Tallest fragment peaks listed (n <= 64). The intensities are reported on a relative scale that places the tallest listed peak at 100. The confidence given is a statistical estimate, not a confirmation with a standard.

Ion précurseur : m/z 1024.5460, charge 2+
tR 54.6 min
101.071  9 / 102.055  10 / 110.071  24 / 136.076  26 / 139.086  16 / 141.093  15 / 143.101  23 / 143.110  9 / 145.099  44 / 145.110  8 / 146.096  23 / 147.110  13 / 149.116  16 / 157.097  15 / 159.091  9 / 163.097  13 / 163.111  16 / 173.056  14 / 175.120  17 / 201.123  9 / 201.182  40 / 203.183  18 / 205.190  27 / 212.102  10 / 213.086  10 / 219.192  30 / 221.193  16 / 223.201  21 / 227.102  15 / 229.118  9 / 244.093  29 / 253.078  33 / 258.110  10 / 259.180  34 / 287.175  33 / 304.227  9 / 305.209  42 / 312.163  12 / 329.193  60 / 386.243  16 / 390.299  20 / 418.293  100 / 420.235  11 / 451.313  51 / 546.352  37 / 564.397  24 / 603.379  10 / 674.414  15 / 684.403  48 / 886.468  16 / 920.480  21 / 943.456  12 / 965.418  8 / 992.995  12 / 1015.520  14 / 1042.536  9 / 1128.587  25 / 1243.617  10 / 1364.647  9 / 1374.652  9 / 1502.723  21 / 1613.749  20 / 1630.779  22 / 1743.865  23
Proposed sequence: (itraq8)-IQGAMDLESDLIEGPR
Confidence: 90%
Runners-up: n/a
PTMs: an iTRAQ 8-plex tag on the N-terminus; Chemical formula: C80[13C]7H146N23[15N]O30S; Monoisotopic mass: 2047.0563 Da; Mass error: +10.3 ppm; Cleavages seen: 11 of 15; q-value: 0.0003; Observed mass: 2047.077 Da
Peak assignments: 418.29 is b_1 | 329.19 is y_3 | 684.40 is y_6 | 546.35 is b_2 | 1128.59 is y_10 | 1630.78 is y_15 | 1502.72 is y_14 | 920.48 is b_6 | 1613.75 is y_15-NH3 | 390.30 is a_1 | 175.12 is y_1 | 886.47 is y_8 | 674.41 is b_4 | 1015.52 is y_9 | 312.16 is y_3-NH3 | 1243.62 is y_11 | 603.38 is b_3 | 102.06 is imm. E | 1364.65 is b_10 | 101.07 is imm. Q | 1374.65 is y_12

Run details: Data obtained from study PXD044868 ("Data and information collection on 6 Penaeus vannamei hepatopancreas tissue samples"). The sample under study is from Penaeus vannamei. Experimental condition: material: hepatopancreas; treatment: white spot syndrome virus infection; time: 12 h post infection. Proteolysis was carried out with trypsin. What were the spectra measured on? Q Exactive HF.